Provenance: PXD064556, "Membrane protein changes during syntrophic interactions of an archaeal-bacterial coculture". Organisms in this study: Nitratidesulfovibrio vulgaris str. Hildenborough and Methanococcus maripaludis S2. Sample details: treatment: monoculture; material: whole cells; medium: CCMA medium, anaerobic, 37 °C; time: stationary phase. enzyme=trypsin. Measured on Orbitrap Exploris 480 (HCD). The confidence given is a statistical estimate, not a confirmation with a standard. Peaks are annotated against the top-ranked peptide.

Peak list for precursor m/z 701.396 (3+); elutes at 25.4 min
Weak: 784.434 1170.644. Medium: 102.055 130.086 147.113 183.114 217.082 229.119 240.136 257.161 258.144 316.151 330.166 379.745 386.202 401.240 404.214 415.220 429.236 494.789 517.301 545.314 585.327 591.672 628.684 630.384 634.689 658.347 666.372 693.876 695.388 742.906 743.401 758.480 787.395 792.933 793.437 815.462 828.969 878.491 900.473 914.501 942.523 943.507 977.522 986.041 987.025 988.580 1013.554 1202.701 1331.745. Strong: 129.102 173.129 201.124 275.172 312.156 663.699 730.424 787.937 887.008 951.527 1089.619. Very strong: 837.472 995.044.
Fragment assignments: 147.11: y1 +K, 275.17: y2 +Q, 404.21: y3 +E, 517.30: y4 +L, 630.38: y5 +L, 758.48: y6 +K, 379.75: y6^2, 494.79: y8^2 +TE, 1089.62: y9 +T, 545.31: y9^2, 1202.70: y10 +I, 1331.75: y11 +E, 666.37: y11^2, 730.42: y12^2 +K, 787.94: y13^2 +D, 837.47: y14^2 +V, 887.01: y15^2 +V, 591.67: y15^3, 951.53: y16^2 +E, 634.69: y16^3, 995.04: y17^2 +S, 663.70: y17^3, 201.12: b2 +IS, 330.17: b3 +E, 429.24: b4 +V, 900.47: b8, 1013.55: b9 +I, 793.44: b14^2, 914.50: b16^2 +LE, 129.10: y1-18, 130.09: y1-17, 257.16: y2-18, 258.14: y2-17, 386.20: y3-18, 878.49: y15-17^2, 942.52: y16-18^2, 986.04: y17-18^2, 183.11: b2-18, 312.16: b3-18, 784.43: b14-18^2, 173.13: a2, 401.24: a4, 695.39: precursor-18^3, 217.08: internal SE, 229.12: internal EV, 316.15: internal SEV, 415.22: internal SEVV, 102.06: imm. E
Assignment: ISEVVDKEITTEKLLEQK - 0.99
Chemical formula: C92H160N22O33; Monoisotopic mass: 2101.1518 Da; Explained intensity: 88%; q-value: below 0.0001; Protein's organism: Methanococcus maripaludis; Residues whose order the peaks leave open: T11-E12